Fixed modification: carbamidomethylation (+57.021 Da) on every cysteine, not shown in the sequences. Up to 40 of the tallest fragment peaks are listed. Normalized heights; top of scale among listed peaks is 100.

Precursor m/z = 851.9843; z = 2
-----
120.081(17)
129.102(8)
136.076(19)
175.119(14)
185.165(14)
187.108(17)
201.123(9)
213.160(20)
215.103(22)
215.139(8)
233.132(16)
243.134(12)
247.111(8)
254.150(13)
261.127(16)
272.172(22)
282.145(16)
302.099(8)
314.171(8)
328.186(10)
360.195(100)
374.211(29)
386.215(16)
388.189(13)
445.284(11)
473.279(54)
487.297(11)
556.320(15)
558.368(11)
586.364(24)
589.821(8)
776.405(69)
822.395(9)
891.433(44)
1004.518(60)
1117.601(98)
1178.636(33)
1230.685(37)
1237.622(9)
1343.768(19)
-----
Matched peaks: 136.076: immonium Y; 175.119: y1; 185.165: a2; 213.160: b2; 233.132: internal M(ox)L-CO; 247.111: internal VM(ox); 261.127: internal M(ox)L; 272.172: y2; 360.195: b3; 374.211: internal M(ox)LI; 386.215: y3; 445.284: a4; 473.279: b4; 487.297: internal M(ox)LII; 556.320: y5; 558.368: a5; 586.364: b5; 776.405: y7; 891.433: y8; 1004.518: y9; 1117.601: y10; 1230.685: y11; 1343.768: y12
Possible identities:
* LVM(ox)LIILDGYGINPR, firm
PTMs: oxidation on M3; Elemental formula: C78H131N19O21S; Monoisotopic mass: 1701.9488 Da; Precursor error: +3.1 ppm; Cleavages seen: 11 of 14; Protein's organism: Acetivibrio thermocellus; Precursor neutral mass: 1701.954 Da

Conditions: Conditions of this sample: organism: SEM1b microbial consortium (Ruminiclostridium thermocellum, Coprothermobacter proteolyticus, Methanothermobacter thermautotrophicus and others); material: cells from culture; medium: spruce cellulose medium; time: 38 h. The protein sample was treated with trypsin for digestion. Recorded with HCD fragmentation (instrument: Q Exactive).